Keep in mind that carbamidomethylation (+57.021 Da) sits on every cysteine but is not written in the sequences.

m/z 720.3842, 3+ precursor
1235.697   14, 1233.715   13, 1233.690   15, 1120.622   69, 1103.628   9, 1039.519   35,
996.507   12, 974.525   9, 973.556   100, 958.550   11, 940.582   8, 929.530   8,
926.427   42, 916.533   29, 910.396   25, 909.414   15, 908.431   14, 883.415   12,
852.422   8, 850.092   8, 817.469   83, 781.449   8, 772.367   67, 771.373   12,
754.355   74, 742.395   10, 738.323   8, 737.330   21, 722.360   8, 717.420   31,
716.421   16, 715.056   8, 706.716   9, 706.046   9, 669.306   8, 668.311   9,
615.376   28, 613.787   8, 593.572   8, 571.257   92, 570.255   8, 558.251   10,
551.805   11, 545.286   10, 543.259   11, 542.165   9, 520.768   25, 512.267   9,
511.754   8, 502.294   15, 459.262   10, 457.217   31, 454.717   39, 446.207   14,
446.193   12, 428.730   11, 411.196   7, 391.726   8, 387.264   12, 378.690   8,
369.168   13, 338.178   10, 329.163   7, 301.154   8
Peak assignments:
y(9) 973.56
b(5) 571.26
y(7) 817.47
y(10) 1120.62
b(8)-H2O^2 454.72
b(9) 1039.52
b(4) 457.22
y(8) 916.53
y(5) 615.38
b(7)-H2O 737.33
y(6) 716.42
y(4) 502.29
b(8)-NH3 909.41
b(8)-H2O 908.43
y(11) 1233.72
b(7)-H2O^2 369.17
y(3) 387.26
a(5) 543.26
y(10)-H2O^2 551.81
b(6) 668.31
y(17)-NH3^2 974.53
b(9)-NH3^2 511.75
b(13)^2 722.36
b(11)-NH3^2 613.79
First choice: HGVYNPSK[Carbamyl]IFGVTTLDIVR
Estimated confidence: fairly high
Other contenders: nothing close
Monoisotopic mass: 2158.1535 Da
Intensity explained: 54%
Bond coverage: 12 of 18
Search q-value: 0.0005
Order taken from the database: H1-Y4, S7-K8, I17-R19

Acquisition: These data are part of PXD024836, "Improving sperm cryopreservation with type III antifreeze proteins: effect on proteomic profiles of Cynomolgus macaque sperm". Experimental condition: organism: Macaca fascicularis; material: sperm. Protease for the digest: trypsin. The data come from timsTOF Pro.